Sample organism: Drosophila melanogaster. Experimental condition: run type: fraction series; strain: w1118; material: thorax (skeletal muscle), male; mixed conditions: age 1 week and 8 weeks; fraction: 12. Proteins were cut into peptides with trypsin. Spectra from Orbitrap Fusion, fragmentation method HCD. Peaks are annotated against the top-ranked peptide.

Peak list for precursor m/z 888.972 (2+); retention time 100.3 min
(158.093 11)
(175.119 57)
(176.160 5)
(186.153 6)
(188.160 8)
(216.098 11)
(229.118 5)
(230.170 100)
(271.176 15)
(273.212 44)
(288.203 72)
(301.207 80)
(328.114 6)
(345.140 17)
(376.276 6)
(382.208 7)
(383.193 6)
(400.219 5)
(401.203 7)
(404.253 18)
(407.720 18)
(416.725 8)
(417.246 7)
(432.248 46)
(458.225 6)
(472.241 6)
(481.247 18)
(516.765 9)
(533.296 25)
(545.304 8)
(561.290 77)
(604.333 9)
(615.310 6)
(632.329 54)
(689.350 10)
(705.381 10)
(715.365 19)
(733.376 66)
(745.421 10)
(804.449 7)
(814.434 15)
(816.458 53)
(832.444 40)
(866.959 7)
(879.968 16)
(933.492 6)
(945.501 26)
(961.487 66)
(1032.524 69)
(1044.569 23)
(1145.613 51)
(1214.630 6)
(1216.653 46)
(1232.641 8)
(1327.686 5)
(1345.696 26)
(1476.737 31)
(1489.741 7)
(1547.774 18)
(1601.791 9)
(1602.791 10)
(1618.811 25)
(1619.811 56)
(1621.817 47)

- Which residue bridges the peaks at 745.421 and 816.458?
  The separation is 71.037, consistent with alanine (A) at residue mass 71.037.

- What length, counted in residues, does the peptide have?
  14 residues long.

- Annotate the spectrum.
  [(158.093, "y1-NH3"), (175.119, "y1"), (216.098, "int. SQ"), (229.118, "int. VE"), (230.170, "intact tag"), (271.176, "y2-NH3"), (273.212, "a1"), (288.203, "y2"), (301.207, "b1"), (345.140, "int. SQE"), (400.219, "y3-NH3"), (401.203, "int. EATV"), (404.253, "a2"), (417.246, "y3"), (432.248, "b2"), (458.225, "int. ISQE"), (533.296, "a3"), (545.304, "y4"), (561.290, "b3"), (604.333, "a4"), (615.310, "y5-NH3"), (632.329, "b4"), (705.381, "a5"), (715.365, "b5-H2O"), (733.376, "b5"), (745.421, "y6"), (804.449, "a6"), (814.434, "b6-H2O"), (816.458, "y7"), (832.444, "b6"), (879.968, "parent-H2O++"), (933.492, "a7"), (945.501, "y8"), (961.487, "b7"), (1032.524, "b8"), (1044.569, "y9"), (1145.613, "b9"), (1214.630, "b10-H2O"), (1216.653, "y11"), (1232.641, "b10"), (1327.686, "y12-H2O"), (1345.696, "y12"), (1476.737, "y13"), (1489.741, "b12")]

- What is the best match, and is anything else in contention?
  (+229.16)-AMEATVEAISQEIR
Assignment confidence: 0.99

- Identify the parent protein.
  Rhea, isoform B (rhea, Q9VSL8), residues 2154 to 2167.

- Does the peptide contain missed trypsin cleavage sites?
  It has none.

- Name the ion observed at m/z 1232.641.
  m/z 1232.641 is identified as b10, representing the first 10 residues (AMEATVEAIS), charge 1+.

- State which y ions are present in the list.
  y1, y2, y3, y4, y6, y7, y8, y9, y11, y12 and y13.